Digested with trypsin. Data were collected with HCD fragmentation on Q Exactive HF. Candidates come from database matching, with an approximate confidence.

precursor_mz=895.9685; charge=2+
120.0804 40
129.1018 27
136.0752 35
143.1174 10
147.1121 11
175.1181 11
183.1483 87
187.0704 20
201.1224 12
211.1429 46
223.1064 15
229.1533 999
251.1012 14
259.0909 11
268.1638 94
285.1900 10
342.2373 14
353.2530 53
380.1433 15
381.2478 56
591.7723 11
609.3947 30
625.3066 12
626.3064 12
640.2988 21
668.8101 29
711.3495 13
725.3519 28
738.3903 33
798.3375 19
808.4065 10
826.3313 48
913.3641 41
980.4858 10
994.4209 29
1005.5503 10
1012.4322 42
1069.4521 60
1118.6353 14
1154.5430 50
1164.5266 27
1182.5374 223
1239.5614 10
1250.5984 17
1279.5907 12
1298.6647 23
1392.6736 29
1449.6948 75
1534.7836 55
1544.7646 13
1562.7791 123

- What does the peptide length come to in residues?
  Number of residues: 17.

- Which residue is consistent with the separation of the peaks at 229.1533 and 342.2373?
  The residue matching the gap of 113.0840 is leucine or isoleucine (L/I), residue mass 113.0841.

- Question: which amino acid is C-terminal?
  Leucine or isoleucine (L/I).

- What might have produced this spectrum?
  GEEEPFHSVGLPIGLPL
Certainty: confident, 99%

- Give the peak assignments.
  229.15  y2
1182.54  b11
1562.78  b15
268.16  internal GLP
1449.69  b14
1069.45  b10
381.25  y4-H2O
1534.78  a15
1154.54  a11
826.33  b7
211.14  y2-H2O
1012.43  b9
913.36  b8
120.08  immonium F
609.39  y6
1392.67  b13
994.42  b9-H2O
725.35  b14++
1164.53  b11-H2O
640.30  b12++
187.07  b2
798.34  a7
342.24  y3
1544.76  b15-H2O
1279.59  b12
625.31  internal PFHSVG
259.09  internal EE
591.77  b11++

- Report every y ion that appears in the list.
  y2, y3 and y6.